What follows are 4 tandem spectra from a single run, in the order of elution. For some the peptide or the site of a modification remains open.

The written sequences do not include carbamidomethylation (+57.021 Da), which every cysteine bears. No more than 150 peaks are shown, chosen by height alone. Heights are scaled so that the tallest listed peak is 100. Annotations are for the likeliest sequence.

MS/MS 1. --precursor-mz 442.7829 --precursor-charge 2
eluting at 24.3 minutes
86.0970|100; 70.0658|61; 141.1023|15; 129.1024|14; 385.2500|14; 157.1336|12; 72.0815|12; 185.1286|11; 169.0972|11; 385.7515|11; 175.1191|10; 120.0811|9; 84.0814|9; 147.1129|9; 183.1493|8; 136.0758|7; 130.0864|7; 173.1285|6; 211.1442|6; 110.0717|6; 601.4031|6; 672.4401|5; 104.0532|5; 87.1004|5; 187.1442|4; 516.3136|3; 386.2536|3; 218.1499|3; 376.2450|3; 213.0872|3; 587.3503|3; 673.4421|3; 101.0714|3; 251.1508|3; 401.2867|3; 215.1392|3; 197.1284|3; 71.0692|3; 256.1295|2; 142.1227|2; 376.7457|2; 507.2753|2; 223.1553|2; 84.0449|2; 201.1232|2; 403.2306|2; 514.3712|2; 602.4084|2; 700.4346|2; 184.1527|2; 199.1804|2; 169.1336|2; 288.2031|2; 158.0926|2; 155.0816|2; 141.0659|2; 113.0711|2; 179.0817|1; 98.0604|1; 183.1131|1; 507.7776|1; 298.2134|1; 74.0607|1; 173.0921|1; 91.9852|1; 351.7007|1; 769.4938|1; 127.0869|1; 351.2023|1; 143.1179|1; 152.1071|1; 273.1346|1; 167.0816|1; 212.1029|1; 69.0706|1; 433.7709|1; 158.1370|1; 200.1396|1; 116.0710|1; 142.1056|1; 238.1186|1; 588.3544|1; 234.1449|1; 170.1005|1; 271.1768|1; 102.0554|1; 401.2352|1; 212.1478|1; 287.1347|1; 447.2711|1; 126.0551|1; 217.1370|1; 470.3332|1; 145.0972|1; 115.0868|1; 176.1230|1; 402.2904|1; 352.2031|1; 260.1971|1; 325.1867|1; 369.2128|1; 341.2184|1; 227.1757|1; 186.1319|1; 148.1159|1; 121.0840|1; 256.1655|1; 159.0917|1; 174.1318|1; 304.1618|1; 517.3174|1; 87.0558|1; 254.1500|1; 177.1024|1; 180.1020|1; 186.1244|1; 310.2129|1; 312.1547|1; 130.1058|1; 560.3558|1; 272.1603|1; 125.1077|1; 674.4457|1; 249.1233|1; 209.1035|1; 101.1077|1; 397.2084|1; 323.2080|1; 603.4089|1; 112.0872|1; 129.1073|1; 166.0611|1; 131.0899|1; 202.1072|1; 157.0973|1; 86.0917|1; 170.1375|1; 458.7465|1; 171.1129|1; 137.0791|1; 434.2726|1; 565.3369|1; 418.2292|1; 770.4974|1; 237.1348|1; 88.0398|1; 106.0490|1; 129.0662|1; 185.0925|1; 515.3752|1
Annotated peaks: 86.0970 L/I immonium, 157.1336 a2+, 72.0815 V immonium, 185.1286 b2+, 175.1191 y1+, 87.1004 L/I immonium iso1, 516.3136 y4+, 587.3503 y5+, 84.0449 E-H2O immonium, 403.2306 y3+, 700.4346 y6+, 158.0926 y1-NH3+, 298.2134 b3+, 158.1370 a2+ iso1, 588.3544 y5+ iso1, 102.0554 E immonium, 287.1347 y2-NH3+, 176.1230 y1+ iso1, 186.1319 b2+ iso1, 256.1655 internal ALA, 304.1618 y2+, 517.3174 y4+ iso1, 112.0872 R-NH3 immonium
Candidate peptides:
- LALALVER (confidence 0.60)
- none of these (confidence 0.40)

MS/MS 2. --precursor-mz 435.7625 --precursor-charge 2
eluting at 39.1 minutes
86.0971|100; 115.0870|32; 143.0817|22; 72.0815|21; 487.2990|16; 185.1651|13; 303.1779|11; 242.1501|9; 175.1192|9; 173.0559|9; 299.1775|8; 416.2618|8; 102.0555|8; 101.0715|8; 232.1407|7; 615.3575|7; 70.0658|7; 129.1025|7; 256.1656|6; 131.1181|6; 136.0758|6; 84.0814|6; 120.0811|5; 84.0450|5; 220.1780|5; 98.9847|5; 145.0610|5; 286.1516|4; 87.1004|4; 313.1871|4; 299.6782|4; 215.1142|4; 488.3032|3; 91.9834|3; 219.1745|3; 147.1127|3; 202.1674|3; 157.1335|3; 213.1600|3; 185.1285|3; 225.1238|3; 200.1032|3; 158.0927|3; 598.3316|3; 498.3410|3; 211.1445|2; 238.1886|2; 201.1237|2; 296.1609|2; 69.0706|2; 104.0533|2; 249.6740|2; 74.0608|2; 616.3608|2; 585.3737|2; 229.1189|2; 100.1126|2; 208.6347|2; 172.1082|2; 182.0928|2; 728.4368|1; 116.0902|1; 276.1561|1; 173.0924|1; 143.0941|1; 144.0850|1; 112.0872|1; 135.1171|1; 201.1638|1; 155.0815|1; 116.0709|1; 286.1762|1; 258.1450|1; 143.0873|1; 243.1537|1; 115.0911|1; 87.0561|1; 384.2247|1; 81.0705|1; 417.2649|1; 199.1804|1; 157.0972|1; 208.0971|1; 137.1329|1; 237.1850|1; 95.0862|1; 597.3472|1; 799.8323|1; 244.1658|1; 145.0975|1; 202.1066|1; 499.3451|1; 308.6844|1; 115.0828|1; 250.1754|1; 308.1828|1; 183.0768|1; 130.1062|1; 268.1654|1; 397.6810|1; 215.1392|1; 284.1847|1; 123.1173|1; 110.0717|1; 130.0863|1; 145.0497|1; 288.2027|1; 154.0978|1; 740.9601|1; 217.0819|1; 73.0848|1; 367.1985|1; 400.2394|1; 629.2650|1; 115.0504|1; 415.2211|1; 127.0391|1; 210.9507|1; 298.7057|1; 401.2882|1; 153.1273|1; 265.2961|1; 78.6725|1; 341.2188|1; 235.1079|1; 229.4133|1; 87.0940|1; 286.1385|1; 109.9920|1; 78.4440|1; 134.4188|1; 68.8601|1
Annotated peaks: 86.0971 L/I immonium, 115.0870 a2+, 143.0817 b2+, 72.0815 V immonium, 185.1651 internal VL-CO, 303.1779 y3+, 242.1501 internal LAG, 175.1192 y1+, 416.2618 y4+, 232.1407 y2+, 129.1025 internal GV-CO, 256.1656 internal GVV, 286.1516 y3-NH3+, 87.1004 L/I immonium iso1, 313.1871 internal GGVV, 215.1142 y2-NH3+, 157.1335 internal LA-CO, 213.1600 internal VL, 185.1285 internal LA, 200.1032 b3+, 158.0927 y1-NH3+, 172.1082 a3+, 182.0928 b3-H2O+, 728.4368 y8+, 116.0902 a2+ iso1, 144.0850 b2+ iso1, 112.0872 R-NH3 immonium, 243.1537 internal LAG iso1, 87.0561 internal GG-CO, 417.2649 y4+ iso1, 157.0972 internal GV, 130.1062 internal GV-CO iso1, 73.0848 V immonium iso1, 400.2394 y9++, 115.0504 internal GG, 341.2188 internal VLAG
Candidate peptides:
- AAGGVVLAGR (confidence 0.85)
- none of these (confidence 0.15)
Calculated mass: 869.5083 Da; Bond coverage: 7 of 9; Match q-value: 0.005

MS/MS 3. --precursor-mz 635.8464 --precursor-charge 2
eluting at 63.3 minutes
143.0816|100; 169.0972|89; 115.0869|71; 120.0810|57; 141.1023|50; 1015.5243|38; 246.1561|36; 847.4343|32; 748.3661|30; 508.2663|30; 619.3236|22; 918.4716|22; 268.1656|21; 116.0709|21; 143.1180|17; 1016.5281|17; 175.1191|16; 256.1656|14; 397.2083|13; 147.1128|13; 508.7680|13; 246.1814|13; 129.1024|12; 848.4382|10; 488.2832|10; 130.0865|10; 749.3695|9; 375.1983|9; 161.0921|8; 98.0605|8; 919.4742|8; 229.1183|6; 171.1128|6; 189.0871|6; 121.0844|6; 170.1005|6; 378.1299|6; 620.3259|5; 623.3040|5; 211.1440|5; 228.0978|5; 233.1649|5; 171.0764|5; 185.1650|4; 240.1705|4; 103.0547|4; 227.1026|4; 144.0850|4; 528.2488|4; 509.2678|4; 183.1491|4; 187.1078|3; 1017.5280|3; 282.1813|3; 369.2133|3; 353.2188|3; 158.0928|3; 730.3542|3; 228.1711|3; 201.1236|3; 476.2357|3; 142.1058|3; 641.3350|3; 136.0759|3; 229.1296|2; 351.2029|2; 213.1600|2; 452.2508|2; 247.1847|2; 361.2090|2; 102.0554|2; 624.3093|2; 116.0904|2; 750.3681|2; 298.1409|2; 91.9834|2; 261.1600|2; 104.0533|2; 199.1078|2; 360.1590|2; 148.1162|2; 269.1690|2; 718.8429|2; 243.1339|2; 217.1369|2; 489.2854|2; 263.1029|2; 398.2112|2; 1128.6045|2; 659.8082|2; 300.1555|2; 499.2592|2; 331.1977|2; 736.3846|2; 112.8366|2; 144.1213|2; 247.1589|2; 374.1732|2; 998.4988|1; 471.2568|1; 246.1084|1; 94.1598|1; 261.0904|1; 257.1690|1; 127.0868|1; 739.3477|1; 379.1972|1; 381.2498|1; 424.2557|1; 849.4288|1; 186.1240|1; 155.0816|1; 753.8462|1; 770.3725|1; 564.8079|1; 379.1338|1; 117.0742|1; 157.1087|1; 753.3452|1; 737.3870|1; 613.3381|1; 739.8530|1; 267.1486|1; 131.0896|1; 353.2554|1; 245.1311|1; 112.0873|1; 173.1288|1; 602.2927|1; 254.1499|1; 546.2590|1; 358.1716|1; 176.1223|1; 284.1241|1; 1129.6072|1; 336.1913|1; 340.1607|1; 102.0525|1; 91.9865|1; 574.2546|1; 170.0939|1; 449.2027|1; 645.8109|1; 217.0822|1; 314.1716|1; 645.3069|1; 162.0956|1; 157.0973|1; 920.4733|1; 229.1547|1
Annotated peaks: nothing assigned
Candidate peptides: unknown

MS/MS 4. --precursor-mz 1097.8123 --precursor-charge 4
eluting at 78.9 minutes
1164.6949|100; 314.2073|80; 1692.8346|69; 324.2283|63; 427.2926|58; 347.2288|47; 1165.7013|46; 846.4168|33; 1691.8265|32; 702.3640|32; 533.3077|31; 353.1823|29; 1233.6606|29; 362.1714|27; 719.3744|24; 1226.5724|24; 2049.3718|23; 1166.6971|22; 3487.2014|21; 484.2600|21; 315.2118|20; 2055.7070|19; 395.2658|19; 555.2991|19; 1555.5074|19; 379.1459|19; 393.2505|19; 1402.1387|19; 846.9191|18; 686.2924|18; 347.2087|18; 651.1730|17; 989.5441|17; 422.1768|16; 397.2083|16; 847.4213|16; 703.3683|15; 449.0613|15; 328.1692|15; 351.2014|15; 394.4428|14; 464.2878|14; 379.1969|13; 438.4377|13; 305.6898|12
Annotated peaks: 324.2283 internal IPL, 347.2288 y3+, 846.4168 y15++, 1691.8265 y15+, 702.3640 internal PLLCAF, 533.3077 y4+, 353.1823 internal PPAS, 1233.6606 b11+, 362.1714 internal DFV, 719.3744 y6+, 1226.5724 y10+, 484.2600 internal PLLC, 555.2991 internal PLLCA, 379.1459 internal CAF, 846.9191 y15++ iso1, 347.2087 b3+, 989.5441 b9+, 397.2083 internal PAID, 847.4213 y15++ iso2, 703.3683 internal PLLCAF iso1, 305.6898 b6-H2O++
Candidate peptides:
- AKFPAIDFVMLTQYAADIPLLCAFPPASLENTYGEWLSK (confidence 0.60)
- none of these (confidence 0.40)

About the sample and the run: Biological source: Vibrio anguillarum. The study examines how the fish pathogen Vibrio anguillarum adapts its proteome to conditions mimicking vibriosis: growth phase, oxidative stress, iron limitation and exposure to salmon serum (complement). Cell pellets and secretomes were profiled by label-free proteomics. Protease for the digest: trypsin. Fragmentation was carried out by HCD, with Q Exactive as the instrument.